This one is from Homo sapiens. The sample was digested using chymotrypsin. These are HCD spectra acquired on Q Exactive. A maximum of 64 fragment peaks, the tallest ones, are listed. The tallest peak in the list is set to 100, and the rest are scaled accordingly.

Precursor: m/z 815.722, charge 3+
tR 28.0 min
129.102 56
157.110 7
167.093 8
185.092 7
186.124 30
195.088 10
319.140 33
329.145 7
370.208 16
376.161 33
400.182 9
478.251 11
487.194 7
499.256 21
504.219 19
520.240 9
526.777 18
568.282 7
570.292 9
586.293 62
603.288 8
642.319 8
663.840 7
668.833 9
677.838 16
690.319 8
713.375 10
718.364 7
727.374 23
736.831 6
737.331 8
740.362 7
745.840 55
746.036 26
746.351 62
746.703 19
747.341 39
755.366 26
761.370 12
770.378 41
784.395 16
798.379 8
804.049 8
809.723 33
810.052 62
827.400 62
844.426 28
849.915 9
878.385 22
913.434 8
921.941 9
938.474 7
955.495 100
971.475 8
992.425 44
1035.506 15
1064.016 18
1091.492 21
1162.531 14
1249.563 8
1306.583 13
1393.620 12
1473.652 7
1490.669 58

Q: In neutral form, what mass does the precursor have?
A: Neutral mass = 3 × (m/z − 1.00728) = 2444.144 Da.

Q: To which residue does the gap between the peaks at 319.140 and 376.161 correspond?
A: gap=57.021; residue=glycine (G); residue mass=57.021

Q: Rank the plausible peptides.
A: RPSSASPSGKPSGSAVNMGSVQGHY (near certain)

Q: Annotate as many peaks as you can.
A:
int. GH-CO	167.093
int. PS	185.092
int. GK	186.124
int. GH	195.088
y2	319.140
int. SPSG	329.145
int. PSGK	370.208
y3	376.161
int. PSGSA	400.182
b10^2	478.251
y4-NH3	487.194
y4	504.219
b11^2	526.777
b6-H2O	568.282
b12^2	570.292
b6	586.293
y5	603.288
b14^2	642.319
b15-H2O^2	668.833
b15^2	677.838
y6	690.319
b16-H2O^2	718.364
b16^2	727.374
y15-H2O^2	736.831
y15-NH3^2	737.331
y15^2	745.840
y7	747.341
b8	770.378
b17^2	784.395
p-H2O^3	809.723
p-NH3^3	810.052
b9	827.400
b18^2	849.915
y8	878.385
b20-NH3^2	913.434
b20^2	921.941
b10-NH3	938.474
b10	955.495
b21^2	971.475
y9	992.425
b22^2	1035.506
b23^2	1064.016
y10	1091.492
y11	1162.531
y12	1249.563
y13	1306.583
y14	1393.620
y15-NH3	1473.652
y15	1490.669

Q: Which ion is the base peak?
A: m/z 955.495 represents b10, namely the first 10 residues (RPSSASPSGK), charge 1+.